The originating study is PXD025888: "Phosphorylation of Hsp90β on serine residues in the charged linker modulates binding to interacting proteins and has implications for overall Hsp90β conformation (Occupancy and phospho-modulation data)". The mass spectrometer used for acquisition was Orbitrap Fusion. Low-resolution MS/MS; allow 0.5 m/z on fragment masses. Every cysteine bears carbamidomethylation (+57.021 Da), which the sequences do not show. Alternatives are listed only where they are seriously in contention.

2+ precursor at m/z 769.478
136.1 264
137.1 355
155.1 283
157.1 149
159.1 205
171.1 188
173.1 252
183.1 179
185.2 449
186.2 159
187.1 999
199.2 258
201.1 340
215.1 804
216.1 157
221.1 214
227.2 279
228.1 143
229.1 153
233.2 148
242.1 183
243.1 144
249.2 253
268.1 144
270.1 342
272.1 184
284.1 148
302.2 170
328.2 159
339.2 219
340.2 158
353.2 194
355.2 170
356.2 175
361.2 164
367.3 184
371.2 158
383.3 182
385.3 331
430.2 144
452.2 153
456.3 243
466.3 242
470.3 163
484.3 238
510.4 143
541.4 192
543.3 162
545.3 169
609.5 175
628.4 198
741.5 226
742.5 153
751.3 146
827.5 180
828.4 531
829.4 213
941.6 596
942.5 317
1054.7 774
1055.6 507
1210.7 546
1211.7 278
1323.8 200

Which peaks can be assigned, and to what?
187.1 is a2, 215.1 is b2, 1054.7 is y9, 941.6 is y8, 1210.7 is y11, 828.4 is y7, 1055.6 is y9 iso1, 137.1 is y1-H2O, 385.3 is b4, 942.5 is y8 iso1, 155.1 is y1, 1211.7 is y11 iso1, 456.3 is a5, 466.3 is b5-H2O, 484.3 is b5, 741.5 is y6, 829.4 is y7 iso1, 1323.8 is y12, 628.4 is y5, 541.4 is y4, 367.3 is b4-H2O, 328.2 is b3, 268.1 is y2

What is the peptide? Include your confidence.
1. TLLGVILSISCLLK[Label:13C(6)15N(2)] (0.99)